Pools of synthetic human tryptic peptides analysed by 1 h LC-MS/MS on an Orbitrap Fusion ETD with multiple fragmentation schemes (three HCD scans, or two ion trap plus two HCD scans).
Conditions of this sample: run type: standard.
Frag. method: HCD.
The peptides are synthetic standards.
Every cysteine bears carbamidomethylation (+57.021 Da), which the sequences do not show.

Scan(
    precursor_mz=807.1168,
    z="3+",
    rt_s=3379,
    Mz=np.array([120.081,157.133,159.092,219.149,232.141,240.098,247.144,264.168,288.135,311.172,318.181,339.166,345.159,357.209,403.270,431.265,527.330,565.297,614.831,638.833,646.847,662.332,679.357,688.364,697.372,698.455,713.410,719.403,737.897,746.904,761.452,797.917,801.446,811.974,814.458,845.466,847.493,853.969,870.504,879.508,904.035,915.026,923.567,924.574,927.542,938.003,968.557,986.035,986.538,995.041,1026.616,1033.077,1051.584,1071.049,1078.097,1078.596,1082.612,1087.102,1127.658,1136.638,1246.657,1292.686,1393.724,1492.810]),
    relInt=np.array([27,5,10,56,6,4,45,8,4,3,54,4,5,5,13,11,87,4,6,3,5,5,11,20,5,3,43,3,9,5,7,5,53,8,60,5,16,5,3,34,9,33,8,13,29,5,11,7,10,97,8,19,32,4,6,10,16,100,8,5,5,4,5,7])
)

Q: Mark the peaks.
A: 120.081 is Imm-F; 159.092 is Imm-W; 219.149 is a2; 232.141 is y2; 247.144 is b2; 264.168 is y5^2+; 288.135 is internal TW; 318.181 is b3; 345.159 is internal AIC; 357.209 is y6^2+; 403.270 is a4; 431.265 is b4; 527.330 is y5; 646.847 is b11^2+; 662.332 is b6; 688.364 is b12-18^2+; 697.372 is b12^2+; 713.410 is y6; 737.897 is b13-18^2+; 746.904 is b13^2+; 801.446 is prec-17^3+; 814.458 is y7; 853.969 is b15^2+; 870.504 is y15-18^2+; 879.508 is y15^2+; 915.026 is y16^2+; 927.542 is y8; 938.003 is b16-18^2+; 986.035 is y17-18^2+; 986.538 is b17-18^2+; 995.041 is y17^2+; 1026.616 is y9; 1051.584 is y18^2+; 1078.097 is y19-18^2+; 1078.596 is y19-17^2+; 1087.102 is y19^2+; 1127.658 is y10; 1136.638 is y20^2+; 1292.686 is b11; 1393.724 is b12; 1492.810 is b13

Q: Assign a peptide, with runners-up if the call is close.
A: FVAICAPLRYTTVLTWPVVGR (99%)

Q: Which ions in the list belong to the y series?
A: y2, y5, y6, y7, y8, y9, y10, y15, y16, y17, y18, y19 and y20.

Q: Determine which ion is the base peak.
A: The peak at m/z 1087.102 is assigned to y19^2+, which represents the last 19 residues (AICAPLRYTTVLTWPVVGR), charge 2+.

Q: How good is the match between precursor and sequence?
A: Computed m/z 807.1155, giving +1.6 ppm error.